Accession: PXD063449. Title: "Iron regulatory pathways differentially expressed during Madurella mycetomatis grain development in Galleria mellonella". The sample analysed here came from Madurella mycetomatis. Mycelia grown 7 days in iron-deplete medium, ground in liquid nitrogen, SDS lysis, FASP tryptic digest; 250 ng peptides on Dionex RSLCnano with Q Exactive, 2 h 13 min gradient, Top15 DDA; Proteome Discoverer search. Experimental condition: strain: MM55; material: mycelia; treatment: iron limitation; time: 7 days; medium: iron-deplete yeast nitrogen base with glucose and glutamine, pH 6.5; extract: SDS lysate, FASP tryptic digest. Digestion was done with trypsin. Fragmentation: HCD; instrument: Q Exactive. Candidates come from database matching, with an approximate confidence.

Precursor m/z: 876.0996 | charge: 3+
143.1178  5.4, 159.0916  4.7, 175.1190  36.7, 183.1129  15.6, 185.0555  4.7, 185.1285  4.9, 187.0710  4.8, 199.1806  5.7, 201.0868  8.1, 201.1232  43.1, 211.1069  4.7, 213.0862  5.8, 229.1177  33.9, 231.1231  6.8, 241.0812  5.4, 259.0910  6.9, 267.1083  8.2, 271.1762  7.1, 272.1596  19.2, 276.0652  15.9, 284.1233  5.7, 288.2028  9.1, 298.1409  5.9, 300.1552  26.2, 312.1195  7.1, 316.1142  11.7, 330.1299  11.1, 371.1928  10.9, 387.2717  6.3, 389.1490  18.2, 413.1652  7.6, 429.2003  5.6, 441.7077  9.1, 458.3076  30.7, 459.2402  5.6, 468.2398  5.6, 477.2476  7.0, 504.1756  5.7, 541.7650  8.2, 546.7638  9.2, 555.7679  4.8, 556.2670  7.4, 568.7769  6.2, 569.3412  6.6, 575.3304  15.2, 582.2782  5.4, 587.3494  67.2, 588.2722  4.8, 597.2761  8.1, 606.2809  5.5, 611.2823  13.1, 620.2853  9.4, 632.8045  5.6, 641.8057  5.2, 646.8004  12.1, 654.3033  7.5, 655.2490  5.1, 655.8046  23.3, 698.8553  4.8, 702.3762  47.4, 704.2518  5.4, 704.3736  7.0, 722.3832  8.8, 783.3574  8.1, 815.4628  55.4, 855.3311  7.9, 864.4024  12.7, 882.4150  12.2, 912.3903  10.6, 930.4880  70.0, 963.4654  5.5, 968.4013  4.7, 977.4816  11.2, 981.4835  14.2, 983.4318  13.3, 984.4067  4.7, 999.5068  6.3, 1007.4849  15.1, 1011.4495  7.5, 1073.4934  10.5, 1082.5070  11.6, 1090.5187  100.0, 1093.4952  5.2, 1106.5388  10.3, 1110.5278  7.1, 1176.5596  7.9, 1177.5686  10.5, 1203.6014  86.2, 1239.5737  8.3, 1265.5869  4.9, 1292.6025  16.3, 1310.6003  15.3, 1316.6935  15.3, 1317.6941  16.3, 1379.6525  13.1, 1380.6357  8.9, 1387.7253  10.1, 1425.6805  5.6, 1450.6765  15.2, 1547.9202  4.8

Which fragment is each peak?
175.1190,y1
185.1285,int AI
201.0868,int EA
201.1232,a2
211.1069,b2-H2O
229.1177,b2
241.0812,int EE-H2O
259.0910,int EE
267.1083,int HE
271.1762,y2-NH3
276.0652,int C[Carbamidomethyl]D
288.2028,y2
300.1552,int EAV
312.1195,int EEA-H2O
316.1142,int DEA
330.1299,int EEA
387.2717,y3
389.1490,int EC[Carbamidomethyl]V
429.2003,int VEEA
441.7077,b7++
458.3076,y4
504.1756,int C[Carbamidomethyl]DID
546.7638,b9-H2O++
555.7679,b9++
569.3412,y5-H2O
575.3304,b5-H2O
587.3494,y5
611.2823,b10-H2O++
620.2853,b10++
646.8004,b11-H2O++
655.8046,b11++
702.3762,y6
704.3736,b6-H2O
722.3832,b6
815.4628,y7
864.4024,b7-H2O
882.4150,b7
930.4880,y8
963.4654,b8-H2O
981.4835,b8
1073.4934,y9-NH3
1090.5187,y9
1093.4952,b9-NH3
1110.5278,b9
1203.6014,y10
1239.5737,b10
1292.6025,b11-H2O
1310.6003,b11
1316.6935,y11
1317.6941,y11 13C
1387.7253,y12

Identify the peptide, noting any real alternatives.
EVVKHEC[Carbamidomethyl]VEEAILC[Carbamidomethyl]DIDEAVIR, probability 99%

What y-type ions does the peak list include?
y1, y2, y3, y4, y5, y6, y7, y8, y9, y10, y11 and y12.